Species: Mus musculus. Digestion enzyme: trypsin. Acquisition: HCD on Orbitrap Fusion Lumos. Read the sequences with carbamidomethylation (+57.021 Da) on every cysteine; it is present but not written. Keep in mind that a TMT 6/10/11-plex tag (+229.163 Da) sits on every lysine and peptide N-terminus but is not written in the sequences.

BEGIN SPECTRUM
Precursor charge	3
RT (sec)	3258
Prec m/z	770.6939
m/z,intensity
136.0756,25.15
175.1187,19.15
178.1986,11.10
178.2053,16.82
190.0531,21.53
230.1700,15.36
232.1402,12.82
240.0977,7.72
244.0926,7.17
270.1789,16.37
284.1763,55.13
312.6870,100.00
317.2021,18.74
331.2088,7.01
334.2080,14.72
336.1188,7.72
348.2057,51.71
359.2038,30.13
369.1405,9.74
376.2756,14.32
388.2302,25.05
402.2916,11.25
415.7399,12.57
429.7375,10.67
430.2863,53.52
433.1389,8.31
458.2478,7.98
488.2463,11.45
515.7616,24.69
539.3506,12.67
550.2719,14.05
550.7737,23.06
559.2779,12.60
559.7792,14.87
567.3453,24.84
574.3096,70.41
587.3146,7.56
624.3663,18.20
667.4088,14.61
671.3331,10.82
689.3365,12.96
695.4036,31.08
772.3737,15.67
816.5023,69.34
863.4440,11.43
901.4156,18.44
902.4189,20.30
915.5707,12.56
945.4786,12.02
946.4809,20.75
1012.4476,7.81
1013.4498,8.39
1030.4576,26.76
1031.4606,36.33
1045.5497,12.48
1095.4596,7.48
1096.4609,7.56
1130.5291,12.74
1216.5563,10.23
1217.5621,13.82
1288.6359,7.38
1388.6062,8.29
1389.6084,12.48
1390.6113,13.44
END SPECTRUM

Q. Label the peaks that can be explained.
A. 175.1187 (y(1)); 232.1402 (y(2)); 331.2088 (y(3)); 388.2302 (y(4)); 574.3096 (y(5)); 689.3365 (y(6)); 317.2021 (b(1)); 430.2863 (b(2)); 567.3453 (b(3)); 284.1763 (b(3)^2); 624.3663 (b(4)); 312.6870 (b(4)^2); 695.4036 (b(5)); 348.2057 (b(5)^2); 429.7375 (b(6)^2); 458.2478 (b(7)^2); 515.7616 (b(8)^2); 559.2779 (b(9)^2); 772.3737 (y(7)-64); 901.4156 (y(8)-64); 1030.4576 (y(9)-64); 1216.5563 (y(11)-64); 1388.6062 (y(13)-64); 550.2719 (b(9)-18^2); 402.2916 (a(2)); 539.3506 (a(3)); 667.4088 (a(5)); 336.1188 (int(YGD)); 136.0756 (immonium Y); 230.1700 (intact tag); 559.7792 (b(9)^2 isotope); 902.4189 (y(8)-64 isotope); 1217.5621 (y(11)-64 isotope); 1389.6084 (y(13)-64 isotope); 1390.6113 (y(13)-64 2nd isotope)

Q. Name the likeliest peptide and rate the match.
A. SLHGAYGDSVEEM(+15.99)DWGVGR (confidence 0.99)